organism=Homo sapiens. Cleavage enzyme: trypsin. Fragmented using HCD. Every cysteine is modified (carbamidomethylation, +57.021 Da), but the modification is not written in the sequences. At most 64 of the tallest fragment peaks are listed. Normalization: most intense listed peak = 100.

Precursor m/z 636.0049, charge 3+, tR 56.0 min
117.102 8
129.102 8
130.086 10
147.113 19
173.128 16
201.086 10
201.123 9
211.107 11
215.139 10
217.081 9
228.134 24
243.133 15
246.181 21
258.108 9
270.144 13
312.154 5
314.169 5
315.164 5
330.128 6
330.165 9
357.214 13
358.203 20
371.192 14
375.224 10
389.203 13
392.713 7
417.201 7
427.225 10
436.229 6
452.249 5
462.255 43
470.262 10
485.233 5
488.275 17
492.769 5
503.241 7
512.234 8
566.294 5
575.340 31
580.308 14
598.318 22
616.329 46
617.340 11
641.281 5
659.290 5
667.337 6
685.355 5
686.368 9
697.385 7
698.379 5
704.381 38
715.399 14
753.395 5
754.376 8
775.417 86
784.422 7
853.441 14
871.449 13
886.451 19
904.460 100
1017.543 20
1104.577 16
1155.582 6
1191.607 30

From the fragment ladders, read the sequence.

At charge 3+, a precursor m/z of 636.0049 gives a neutral mass of 1904.993 Da.

y series from the C-terminal end, starting value H2O + H+ (19.018):
y1 147.113: +128.095 = K
y2 246.181: +99.068 = V
y3 375.224: +129.043 = E
y4 462.255: +87.031 = S
y5 575.340: +113.085 = L/I
y6 704.381: +129.041 = E
y7 775.417: +71.036 = A
y8 904.460: +129.043 = E
y9 1017.543: +113.083 = L/I
y10 1104.577: +87.034 = S
y11 1191.607: +87.030 = S
End of the y ladder to MH+: 714.39 = an unassigned stretch

Start at 1.007 (a proton) and follow the b series from the N-terminus:
b2 228.134: +227.127 = possibly A + R, or L/I + N, or Q + V (order not shown)
b3 315.164: +87.030 = S
b5 503.241: +188.077 = possibly G + M, or S + T (order not shown)
b6 616.329: +113.088 = L/I
b7 715.399: +99.070 = V

These singly charged ions give only part of the sequence: <gap 227.127>S<gap 188.077>LVSSLEAELSEVK. L = Leu or Ile.

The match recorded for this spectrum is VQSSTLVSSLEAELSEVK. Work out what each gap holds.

Gap 227.127 -> VQ (227.127)
Gap 188.077 -> ST (188.080)
The whole peptide comes to 1904.994 Da, against 1904.993 measured.

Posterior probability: 99%
Labelled peaks: {"y1": 147.11, "y2": 246.18, "y3": 375.22, "y4": 462.26, "y5": 575.34, "y6": 704.38, "y7": 775.42, "y8": 904.46, "y9": 1017.54, "y10": 1104.58, "y11": 1191.61, "b2": 228.13, "b3": 315.16, "b5": 503.24, "b6": 616.33, "b7": 715.40, "y1-H2O": 129.10, "y1-NH3": 130.09, "y3-H2O": 357.21, "y6-H2O": 686.37, "y8-H2O": 886.45, "b2-NH3": 211.11, "b5-H2O": 485.23, "b6-H2O": 598.32, "b7-H2O": 697.39, "b8-H2O": 784.42, "b9-H2O": 871.45, "internal SL-CO": 173.13, "internal EA": 201.09, "internal SL": 201.12, "internal TL": 215.14, "internal SE": 217.08, "internal LE": 243.13, "internal SLE-H2O": 312.15, "internal LEA": 314.17, "internal EAE": 330.13, "internal SLE": 330.17, "internal SSTL": 389.20}